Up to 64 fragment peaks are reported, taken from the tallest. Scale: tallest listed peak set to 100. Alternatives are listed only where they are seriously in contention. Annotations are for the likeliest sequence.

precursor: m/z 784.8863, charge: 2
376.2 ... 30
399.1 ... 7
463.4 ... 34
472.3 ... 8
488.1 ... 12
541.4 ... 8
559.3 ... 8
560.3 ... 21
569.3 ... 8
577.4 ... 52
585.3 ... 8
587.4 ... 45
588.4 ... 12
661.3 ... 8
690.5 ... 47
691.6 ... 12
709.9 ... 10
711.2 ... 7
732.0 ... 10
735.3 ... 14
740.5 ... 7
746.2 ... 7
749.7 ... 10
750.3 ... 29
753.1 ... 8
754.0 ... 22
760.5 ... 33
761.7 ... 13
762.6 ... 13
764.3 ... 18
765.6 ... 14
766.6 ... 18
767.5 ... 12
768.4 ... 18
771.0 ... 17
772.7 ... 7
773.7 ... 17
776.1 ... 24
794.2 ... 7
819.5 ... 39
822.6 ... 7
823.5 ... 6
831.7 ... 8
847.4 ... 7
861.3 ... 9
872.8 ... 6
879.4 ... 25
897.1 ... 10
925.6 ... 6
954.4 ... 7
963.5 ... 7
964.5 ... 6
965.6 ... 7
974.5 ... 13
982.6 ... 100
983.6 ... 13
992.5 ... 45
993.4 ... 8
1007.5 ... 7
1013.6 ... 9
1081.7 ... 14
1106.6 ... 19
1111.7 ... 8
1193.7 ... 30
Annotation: 376.2 [y1+ +K(tmt)], 463.4 [y2+ +S], 577.4 [y3+ +N], 690.5 [y4+ +L], 819.5 [y5+ +E], 982.6 [y6+ +Y], 1081.7 [y7+ +V], 541.4 [y7++], 488.1 [b5+], 587.4 [b6+ +V], 750.3 [b7+ +Y], 879.4 [b8+ +E], 992.5 [b9+ +L], 1106.6 [b10+ +N], 1193.7 [b11+ +S], 560.3 [y3-NH3+], 965.6 [y6-NH3+], 399.1 [b4-H2O+], 569.3 [b6-H2O+], 861.3 [b8-H2O+], 974.5 [b9-H2O+], 776.1 [parent-H2O++], 588.4 [b6+ isotope], 691.6 [y4+ isotope], 983.6 [y6+ isotope], 993.4 [b9+ isotope]
Interpretation: DADDAVYELNSK(tmt) - confident
Modifications: a TMT 6/10/11-plex tag on K12; Calculated mass: 1567.7569 Da; Protein: Serine/arginine-rich splicing factor 6 (Srsf6, Q3TWW8); Residues whose order the peaks leave open: D1-A5

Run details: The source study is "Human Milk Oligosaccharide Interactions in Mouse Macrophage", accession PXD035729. The sample is from Mus musculus. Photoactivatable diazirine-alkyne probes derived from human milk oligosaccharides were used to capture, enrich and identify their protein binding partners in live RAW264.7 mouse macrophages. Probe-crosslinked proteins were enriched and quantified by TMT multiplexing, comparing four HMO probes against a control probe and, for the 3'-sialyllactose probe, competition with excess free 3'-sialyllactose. Sample details: strain: RAW 264.7; material: macrophage cells; extract: streptavidin enrichment of probe-crosslinked proteins. Peptides were produced with trypsin as the protease. Tandem mass spectra were obtained by CID. Low-resolution MS/MS; allow 0.5 m/z on fragment masses.